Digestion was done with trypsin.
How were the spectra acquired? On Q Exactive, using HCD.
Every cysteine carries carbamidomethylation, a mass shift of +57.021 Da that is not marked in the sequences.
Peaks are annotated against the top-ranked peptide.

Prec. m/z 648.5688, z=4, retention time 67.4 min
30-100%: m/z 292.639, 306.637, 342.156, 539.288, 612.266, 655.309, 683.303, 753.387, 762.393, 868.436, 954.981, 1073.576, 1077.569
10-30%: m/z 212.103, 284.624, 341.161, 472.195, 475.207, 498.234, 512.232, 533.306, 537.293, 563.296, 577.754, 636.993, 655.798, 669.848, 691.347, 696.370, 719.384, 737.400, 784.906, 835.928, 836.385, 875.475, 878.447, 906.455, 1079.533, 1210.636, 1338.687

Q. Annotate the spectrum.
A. 563.296 y5; 762.393 y7; 875.475 y8; 1073.576 y10; 537.293 y10++; 1210.636 y11; 1338.687 y13; 669.848 y13++; 719.384 y14++; 784.906 y15++; 906.455 y17++; 954.981 y18++; 636.993 y18+++; 475.207 b4; 612.266 b5; 306.637 b5++; 683.303 b6; 342.156 b6++; 512.232 b9++; 577.754 b10++; 655.798 b12++; 655.309 a6; 341.161 PGW internal

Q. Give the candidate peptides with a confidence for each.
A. RCGTHAPGWMVGAHPTLAQGMVTR (almost certain)

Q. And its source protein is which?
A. UMOD/GP2/OIT3-like D8C domain-containing protein (NEMVEDRAFT_v1g239785, A7RPI3), residues 100 to 123 (other genes whose proteins hold it: 1).

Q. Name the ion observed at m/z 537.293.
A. The peak at m/z 537.293 is y10++: the last 10 residues (PTLAQGMVTR), charge 2+.